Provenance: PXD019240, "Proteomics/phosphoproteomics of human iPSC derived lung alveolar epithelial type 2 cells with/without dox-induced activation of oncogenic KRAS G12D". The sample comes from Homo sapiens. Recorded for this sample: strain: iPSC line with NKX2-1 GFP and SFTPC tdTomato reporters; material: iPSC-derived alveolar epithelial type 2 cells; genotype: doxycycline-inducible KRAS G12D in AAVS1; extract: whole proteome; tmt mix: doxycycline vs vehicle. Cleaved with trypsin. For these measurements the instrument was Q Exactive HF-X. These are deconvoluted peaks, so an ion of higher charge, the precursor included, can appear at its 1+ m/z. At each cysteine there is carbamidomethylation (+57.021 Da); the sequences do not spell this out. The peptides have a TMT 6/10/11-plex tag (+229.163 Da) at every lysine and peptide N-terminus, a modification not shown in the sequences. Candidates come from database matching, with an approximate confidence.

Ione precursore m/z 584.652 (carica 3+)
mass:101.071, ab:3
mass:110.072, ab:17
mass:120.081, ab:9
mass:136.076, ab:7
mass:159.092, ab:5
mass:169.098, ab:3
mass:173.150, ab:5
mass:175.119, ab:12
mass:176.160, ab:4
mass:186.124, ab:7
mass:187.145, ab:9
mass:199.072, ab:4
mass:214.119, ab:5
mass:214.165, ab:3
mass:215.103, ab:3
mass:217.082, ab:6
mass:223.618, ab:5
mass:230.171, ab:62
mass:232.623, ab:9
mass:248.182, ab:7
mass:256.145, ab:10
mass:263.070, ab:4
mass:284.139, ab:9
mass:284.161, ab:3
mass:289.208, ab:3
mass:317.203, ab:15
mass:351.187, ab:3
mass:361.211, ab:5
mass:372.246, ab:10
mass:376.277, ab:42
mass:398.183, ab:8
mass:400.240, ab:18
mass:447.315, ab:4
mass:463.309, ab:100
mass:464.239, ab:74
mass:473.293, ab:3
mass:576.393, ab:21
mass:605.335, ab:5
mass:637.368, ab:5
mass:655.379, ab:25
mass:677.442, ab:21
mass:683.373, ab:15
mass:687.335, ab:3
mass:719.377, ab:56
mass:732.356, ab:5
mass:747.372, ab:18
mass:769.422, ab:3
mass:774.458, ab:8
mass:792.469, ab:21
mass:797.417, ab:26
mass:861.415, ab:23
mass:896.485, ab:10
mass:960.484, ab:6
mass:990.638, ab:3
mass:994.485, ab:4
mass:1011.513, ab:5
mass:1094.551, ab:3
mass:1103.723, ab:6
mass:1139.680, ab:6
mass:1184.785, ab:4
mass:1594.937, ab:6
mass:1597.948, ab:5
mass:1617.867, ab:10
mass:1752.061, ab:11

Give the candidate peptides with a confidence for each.
SM(ox)PWNVDTLSK
Probability correct: 99%

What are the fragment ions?
463.309 → y2
464.239 → b2
230.171 → intact tag
719.377 → a4
376.277 → y1
797.417 → b5-CH4SO
861.415 → b5
677.442 → y4
792.469 → y5
576.393 → y3
747.372 → b4
400.240 → b2-CH4SO
683.373 → b4-CH4SO
317.203 → b1
896.485 → b6-CH4SO
256.145 → internal PW-CO
284.139 → internal PW
774.458 → y5-H2O
398.183 → internal PWN
186.124 → internal NV-CO
217.082 → internal DT
960.484 → b6
159.092 → imm W
214.119 → internal NV
1011.513 → b7-CH4SO
199.072 → internal DT-H2O
215.103 → internal VD
289.208 → a1

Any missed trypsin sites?
It has none.